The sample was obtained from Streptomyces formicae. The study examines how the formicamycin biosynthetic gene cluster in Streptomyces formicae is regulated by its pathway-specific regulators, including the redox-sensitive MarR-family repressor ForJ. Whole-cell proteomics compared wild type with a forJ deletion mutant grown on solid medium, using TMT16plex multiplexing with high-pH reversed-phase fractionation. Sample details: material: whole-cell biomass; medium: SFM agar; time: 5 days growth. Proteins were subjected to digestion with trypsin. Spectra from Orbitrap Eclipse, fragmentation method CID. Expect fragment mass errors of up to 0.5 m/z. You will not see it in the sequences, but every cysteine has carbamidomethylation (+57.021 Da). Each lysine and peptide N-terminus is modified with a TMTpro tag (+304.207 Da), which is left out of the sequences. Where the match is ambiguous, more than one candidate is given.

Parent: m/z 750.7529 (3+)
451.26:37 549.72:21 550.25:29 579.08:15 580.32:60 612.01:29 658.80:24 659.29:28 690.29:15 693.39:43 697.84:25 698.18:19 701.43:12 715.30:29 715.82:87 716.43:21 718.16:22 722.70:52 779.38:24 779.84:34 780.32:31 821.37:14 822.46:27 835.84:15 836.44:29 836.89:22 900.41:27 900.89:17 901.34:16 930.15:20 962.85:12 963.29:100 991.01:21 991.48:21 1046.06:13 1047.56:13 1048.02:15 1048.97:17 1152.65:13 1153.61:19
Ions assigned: 451.26 [y1 +K]; 580.32 [y2 +E]; 693.39 [y3 +L]; 821.37 [y5 +AG]; 1152.65 [y8 +AFL]; 549.72 [b6++]; 659.29 [b8++ +AF]; 715.82 [b9++ +L]; 779.84 [b11++ +AG]; 836.44 [b12++ +L]; 900.41 [b13++ +E]
Best hit: YREVMDAFLAGLEK (prob. 90%)
Modifications: only the fixed ones; Formula: C90[13C]14H166N20[15N]4O28S; Monoisotopic mass: 2249.2375 Da; Mass error: -0.3 ppm; Explained intensity: 36%; Cleavages seen: 6 of 13; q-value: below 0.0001; From protein: Transaldolase (tal, A0A291Q5R4); Position in protein: 172-185; Taxon: Streptomyces formicae